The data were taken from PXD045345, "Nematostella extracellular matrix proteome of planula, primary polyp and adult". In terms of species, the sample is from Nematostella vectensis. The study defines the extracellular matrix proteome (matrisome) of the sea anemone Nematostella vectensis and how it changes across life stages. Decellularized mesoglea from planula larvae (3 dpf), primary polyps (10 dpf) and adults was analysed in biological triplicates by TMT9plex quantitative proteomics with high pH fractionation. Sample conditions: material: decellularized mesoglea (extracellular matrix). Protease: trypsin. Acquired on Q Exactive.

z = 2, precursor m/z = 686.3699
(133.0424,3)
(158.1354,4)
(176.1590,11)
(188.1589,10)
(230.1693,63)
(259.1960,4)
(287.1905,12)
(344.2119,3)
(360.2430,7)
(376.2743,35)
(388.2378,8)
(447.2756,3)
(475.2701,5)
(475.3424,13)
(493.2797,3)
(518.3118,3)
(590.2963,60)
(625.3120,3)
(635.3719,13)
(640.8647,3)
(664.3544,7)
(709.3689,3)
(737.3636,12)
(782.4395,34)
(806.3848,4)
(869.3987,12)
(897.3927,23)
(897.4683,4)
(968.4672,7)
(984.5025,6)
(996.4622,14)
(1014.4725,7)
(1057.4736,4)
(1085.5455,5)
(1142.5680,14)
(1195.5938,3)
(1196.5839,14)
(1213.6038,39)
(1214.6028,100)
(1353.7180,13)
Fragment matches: 133.0424 C(cam) immonium; 230.1693 tag ion; 259.1960 a1; 287.1905 b1; 360.2430 a2; 376.2743 y1; 388.2378 b2; 447.2756 a3; 475.2701 b3; 475.3424 y2; 590.2963 b4; 635.3719 y3; 709.3689 a5; 737.3636 b5; 782.4395 y4; 869.3987 a6; 897.3927 b6; 897.4683 y5; 968.4672 a7; 984.5025 y6; 996.4622 b7; 1085.5455 y7
Interpretation: [+229.1629]-GTSDFC[+57.0215]VK[+229.1629]
Conf.: 0.99
Modified residues: a TMT 6/10/11-plex tag on the N-terminus, carbamidomethylation on C6 and a TMT 6/10/11-plex tag on K8
Molecular formula: C54[13C]8H100N12[15N]2O18S
Precursor mass error: -1.3 ppm
Explained intensity: 59%
Cleavages seen: 7 of 7
Source protein: Adenosylhomocysteinase (NEMVEDRAFT_v1g192745, A7SRK8)
Position in protein: 50-57
Measured neutral mass: 1370.725 Da
Order not shown by the fragments: none